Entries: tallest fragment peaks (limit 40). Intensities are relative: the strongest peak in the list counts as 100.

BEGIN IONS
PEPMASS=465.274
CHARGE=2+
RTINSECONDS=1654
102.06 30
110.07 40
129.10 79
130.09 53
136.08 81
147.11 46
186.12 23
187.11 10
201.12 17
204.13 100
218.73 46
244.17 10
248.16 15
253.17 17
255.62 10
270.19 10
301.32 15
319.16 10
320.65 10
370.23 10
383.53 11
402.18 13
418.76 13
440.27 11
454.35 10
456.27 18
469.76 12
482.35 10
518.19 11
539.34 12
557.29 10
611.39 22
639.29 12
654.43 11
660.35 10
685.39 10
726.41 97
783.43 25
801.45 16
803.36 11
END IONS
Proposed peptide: LRVLEDGK
Confidence in the match: very high, 99%
Close rivals: nothing close
Formula: C40H72N12O13
Intensity explained: 58%
Cleavages seen: 5 of 7
Assigned peaks: 204.13 y2, 726.41 b6, 129.10 y1-H2O, 130.09 y1-NH3, 147.11 y1, 102.06 imm E, 783.43 b7, 186.12 y2-H2O, 611.39 b5, 456.27 parent-H2O++, 253.17 b2-NH3, 319.16 y3, 454.35 a4, 660.35 y6, 187.11 y2-NH3, 270.19 b2, 482.35 b4

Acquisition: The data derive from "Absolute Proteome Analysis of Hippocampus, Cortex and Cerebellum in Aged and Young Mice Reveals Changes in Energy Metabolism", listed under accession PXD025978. Organism of origin: Mus musculus. Recorded for this sample: strain: C57BL/10J; extract: SDS lysate, MED FASP LysC and trypsin digest. Digestion was done with trypsin. Spectra were recorded on Q Exactive HF using HCD fragmentation.